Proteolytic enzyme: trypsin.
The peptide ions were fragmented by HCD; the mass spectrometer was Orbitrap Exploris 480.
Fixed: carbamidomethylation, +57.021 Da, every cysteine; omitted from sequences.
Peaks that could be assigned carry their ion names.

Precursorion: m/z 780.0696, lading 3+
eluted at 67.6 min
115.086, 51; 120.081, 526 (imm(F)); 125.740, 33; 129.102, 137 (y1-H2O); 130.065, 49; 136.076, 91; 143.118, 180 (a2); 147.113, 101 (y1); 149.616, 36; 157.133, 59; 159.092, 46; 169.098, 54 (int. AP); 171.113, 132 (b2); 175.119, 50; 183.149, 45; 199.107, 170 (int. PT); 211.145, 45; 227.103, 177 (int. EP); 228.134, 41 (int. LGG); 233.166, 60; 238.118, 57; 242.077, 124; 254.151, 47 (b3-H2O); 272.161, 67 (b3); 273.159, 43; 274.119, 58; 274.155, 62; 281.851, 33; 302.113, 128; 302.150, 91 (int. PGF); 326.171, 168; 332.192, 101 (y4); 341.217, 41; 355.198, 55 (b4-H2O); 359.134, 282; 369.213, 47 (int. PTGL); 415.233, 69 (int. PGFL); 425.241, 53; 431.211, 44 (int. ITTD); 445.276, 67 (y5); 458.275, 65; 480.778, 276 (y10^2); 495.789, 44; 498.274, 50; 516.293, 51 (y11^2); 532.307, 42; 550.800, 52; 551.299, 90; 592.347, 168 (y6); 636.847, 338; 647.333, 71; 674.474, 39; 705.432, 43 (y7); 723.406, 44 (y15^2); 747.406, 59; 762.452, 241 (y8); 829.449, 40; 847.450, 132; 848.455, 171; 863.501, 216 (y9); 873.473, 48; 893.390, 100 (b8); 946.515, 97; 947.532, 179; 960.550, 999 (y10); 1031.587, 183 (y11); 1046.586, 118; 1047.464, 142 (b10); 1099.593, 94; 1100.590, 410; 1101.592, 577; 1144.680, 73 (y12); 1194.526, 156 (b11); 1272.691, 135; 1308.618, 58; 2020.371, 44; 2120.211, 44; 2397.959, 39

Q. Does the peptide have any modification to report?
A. No reportable modification.

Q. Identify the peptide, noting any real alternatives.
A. GITTDFEEPGFLAPTGLFLGGAK 0.99

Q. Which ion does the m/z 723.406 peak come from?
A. The signal at m/z 723.406 is annotated y15^2: the last 15 residues (PGFLAPTGLFLGGAK), charge 2+.

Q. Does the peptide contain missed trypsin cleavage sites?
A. There are none.

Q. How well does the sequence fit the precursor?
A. Using the theoretical m/z of 780.0704, one obtains an error of -1.0 ppm.